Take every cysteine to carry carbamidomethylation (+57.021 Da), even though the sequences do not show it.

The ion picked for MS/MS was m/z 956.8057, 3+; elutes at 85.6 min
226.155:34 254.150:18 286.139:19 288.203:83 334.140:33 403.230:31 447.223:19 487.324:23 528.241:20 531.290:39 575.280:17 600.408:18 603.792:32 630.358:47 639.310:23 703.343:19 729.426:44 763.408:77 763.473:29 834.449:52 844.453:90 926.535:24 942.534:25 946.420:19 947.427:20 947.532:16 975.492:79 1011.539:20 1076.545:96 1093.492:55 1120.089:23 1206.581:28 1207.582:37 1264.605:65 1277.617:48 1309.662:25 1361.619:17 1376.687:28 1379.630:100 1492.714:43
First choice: AFDLQQQDFLAVIDGMTMDVVQDIR
Assignment confidence: confident
Modified residues: none; Chemical formula: C125H198N32O41S2; Calculated monoisotopic mass: 2867.3834 Da; Intensity explained: 70%; Bonds covered: 20 of 24; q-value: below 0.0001; Neutral mass: 2867.395 Da; Residues whose order the peaks leave open: A1-D3, Q7-D8, I24-R25
Assigned peaks: {"286.139": "int. IDG", "288.203": "y2+", "334.140": "b3+", "403.230": "y3+", "447.223": "b4+", "531.290": "y4+", "575.280": "b5+", "630.358": "y5+", "703.343": "b6+", "729.426": "y6+", "844.453": "y7+", "946.420": "b8+", "947.427": "b8+ M+1", "975.492": "y8+", "1076.545": "y9+", "1093.492": "b9+", "1206.581": "b10+", "1207.582": "y10+", "1264.605": "y11+", "1277.617": "b11+", "1361.619": "y12-H2O+", "1376.687": "b12+", "1379.630": "y12+", "1492.714": "y13+"}

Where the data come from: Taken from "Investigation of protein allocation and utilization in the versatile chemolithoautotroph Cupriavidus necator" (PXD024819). The sample was taken from Cupriavidus necator H16. Experimental condition: strain: H16 (DSM 428); genome: GCA_000009285.2; material: whole cells; setting: chemostat steady state; medium: minimal medium, ammonium limitation (fructose carbon source); dilution rate: 0.20 per hour. The digest was prepared with trypsin. Instrument: Q Exactive HF (fragmentation by HCD).